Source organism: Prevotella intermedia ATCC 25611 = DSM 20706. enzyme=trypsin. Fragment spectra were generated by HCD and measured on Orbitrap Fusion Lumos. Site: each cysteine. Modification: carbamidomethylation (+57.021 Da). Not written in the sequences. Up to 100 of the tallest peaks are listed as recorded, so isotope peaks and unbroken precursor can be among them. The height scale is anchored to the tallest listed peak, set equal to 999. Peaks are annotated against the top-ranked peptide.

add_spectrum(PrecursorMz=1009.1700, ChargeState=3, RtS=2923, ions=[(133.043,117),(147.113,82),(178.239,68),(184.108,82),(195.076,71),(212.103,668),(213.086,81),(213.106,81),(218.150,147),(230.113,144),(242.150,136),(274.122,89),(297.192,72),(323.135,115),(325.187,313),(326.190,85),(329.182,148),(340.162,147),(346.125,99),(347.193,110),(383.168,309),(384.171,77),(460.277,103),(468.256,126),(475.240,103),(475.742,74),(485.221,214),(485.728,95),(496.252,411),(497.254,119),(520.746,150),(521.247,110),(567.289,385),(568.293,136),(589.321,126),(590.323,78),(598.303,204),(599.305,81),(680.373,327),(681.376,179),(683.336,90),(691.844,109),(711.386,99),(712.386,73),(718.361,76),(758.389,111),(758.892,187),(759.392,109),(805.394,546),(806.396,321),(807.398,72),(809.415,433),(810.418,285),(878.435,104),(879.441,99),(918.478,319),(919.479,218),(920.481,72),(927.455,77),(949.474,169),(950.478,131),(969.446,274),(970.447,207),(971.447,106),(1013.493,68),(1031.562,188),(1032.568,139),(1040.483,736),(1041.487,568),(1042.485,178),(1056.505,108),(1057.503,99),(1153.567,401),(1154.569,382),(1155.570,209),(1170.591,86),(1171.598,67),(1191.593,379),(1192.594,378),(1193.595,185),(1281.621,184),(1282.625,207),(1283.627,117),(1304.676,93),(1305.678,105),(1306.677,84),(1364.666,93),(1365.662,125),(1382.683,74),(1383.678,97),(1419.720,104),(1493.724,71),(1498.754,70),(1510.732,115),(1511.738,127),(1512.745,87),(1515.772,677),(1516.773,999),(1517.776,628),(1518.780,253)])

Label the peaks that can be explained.
* 147.113 = y1 +K
* 218.150 = y2 +A
* 347.193 = y3 +E
* 460.277 = y4 +I
* 589.321 = y5 +E
* 718.361 = y6 +E
* 805.394 = y7 +S
* 918.478 = y8 +I
* 1031.562 = y9 +L
* 1191.593 = y10 +C
* 1304.676 = y11 +I
* 1515.772 = y13 +PN
* 758.389 = y13²⁺
* 383.168 = b4
* 496.252 = b5 +I
* 567.289 = b6 +A
* 680.373 = b7 +L
* 809.415 = b8 +E
* 969.446 = b9 +C
* 1040.483 = b10 +A
* 520.746 = b10²⁺
* 1153.567 = b11 +L
* 1281.621 = b12 +Q
* 1382.683 = b13 +T
* 691.844 = b13²⁺
* 1510.732 = b14 +Q
* 329.182 = y3-H2O
* 1498.754 = y13-NH3
* 1364.666 = b13-H2O
* 468.256 = a5
* 184.108 = int PN-CO
* 212.103 = int PN
* 230.113 = int QT
* 242.150 = int LQ
* 274.122 = int IC
* 325.187 = int PNI
* 340.162 = int QPN
* 346.125 = int SEE
* 485.221 = int PNIC
* 598.303 = int PNICL
* 711.386 = int PNICLI
* 133.043 = C(cam) immonium
* 213.106 = int PN M+1
* 326.190 = int PNI M+1
* 384.171 = b4 M+1
* 497.254 = b5 M+1
* 521.247 = b10²⁺ M+1
* 568.293 = b6 M+1
* 590.323 = y5 M+1
* 599.305 = int PNICL M+1
* 681.376 = b7 M+1
* 712.386 = int PNICLI M+1
* 758.892 = y13²⁺ M+1
* 759.392 = y13²⁺ M+2
* 806.396 = y7 M+1
* 807.398 = y7 M+2
* 810.418 = b8 M+1
* 919.479 = y8 M+1
* 920.481 = y8 M+2
* 970.447 = b9 M+1
* 971.447 = b9 M+2
* 1032.568 = y9 M+1
* 1041.487 = b10 M+1
* 1042.485 = b10 M+2
* 1154.569 = b11 M+1
* 1155.570 = b11 M+2
* 1192.594 = y10 M+1
* 1193.595 = y10 M+2
* 1282.625 = b12 M+1
* 1283.627 = b12 M+2
* 1305.678 = y11 M+1
* 1306.677 = y11 M+2
* 1365.662 = b13-H2O M+1
* 1383.678 = b13 M+1
* 1511.738 = b14 M+1
* 1512.745 = b14 M+2
* 1516.773 = y13 M+1
* 1517.776 = y13 M+2
* 1518.780 = y13 M+3

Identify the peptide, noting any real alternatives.
SASHIALECALQTQPNICLISEEIEAK
Assignment confidence: firm, 99%
Other possibilities: none found

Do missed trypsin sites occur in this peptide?
Missed sites: 0.

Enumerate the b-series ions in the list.
b4, b5, b6, b7, b8, b9, b10, b11, b12, b13 and b14.

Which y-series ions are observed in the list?
y1, y2, y3, y4, y5, y6, y7, y8, y9, y10, y11 and y13.